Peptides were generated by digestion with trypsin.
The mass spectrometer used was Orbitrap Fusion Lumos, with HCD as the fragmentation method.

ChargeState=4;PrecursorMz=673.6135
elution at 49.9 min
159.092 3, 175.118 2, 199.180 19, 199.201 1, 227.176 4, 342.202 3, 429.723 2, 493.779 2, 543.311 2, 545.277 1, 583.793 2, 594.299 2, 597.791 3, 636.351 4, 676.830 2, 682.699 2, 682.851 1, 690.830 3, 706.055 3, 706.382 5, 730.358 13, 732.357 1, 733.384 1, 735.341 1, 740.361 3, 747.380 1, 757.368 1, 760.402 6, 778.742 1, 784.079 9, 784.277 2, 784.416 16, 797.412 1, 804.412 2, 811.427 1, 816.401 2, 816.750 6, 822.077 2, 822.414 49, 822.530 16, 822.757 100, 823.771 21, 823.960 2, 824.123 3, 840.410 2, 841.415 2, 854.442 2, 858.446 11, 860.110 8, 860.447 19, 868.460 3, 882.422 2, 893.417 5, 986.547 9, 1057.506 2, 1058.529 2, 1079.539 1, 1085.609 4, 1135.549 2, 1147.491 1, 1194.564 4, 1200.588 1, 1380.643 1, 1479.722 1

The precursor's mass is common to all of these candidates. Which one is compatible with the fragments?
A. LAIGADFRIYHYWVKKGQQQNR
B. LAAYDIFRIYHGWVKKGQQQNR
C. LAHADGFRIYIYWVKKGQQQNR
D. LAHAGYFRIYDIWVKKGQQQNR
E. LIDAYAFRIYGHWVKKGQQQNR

The answer is E. Looking at matched b and y ions, we get 11 for A, 12 for B, 12 for C, 11 for D and 18 for E.

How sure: secure, 99%
Fragment annotation: 175.118 -> y(1) | 545.277 -> y(4) | 730.358 -> y(6) | 858.446 -> y(7) | 429.723 -> y(7)^2+ | 986.547 -> y(8) | 493.779 -> y(8)^2+ | 1085.609 -> y(9) | 543.311 -> y(9)^2+ | 636.351 -> y(10)^2+ | 733.384 -> y(12)^2+ | 706.055 -> y(17)^3+ | 760.402 -> y(18)^3+ | 784.079 -> y(19)^3+ | 822.414 -> y(20)^3+ | 860.110 -> y(21)^3+ | 227.176 -> b(2) | 342.202 -> b(3) | 841.415 -> y(7)-NH3 | 199.180 -> a(2) | 159.092 -> imm(W) | 784.416 -> y(19)^3+ iso1 | 860.447 -> y(21)^3+ iso1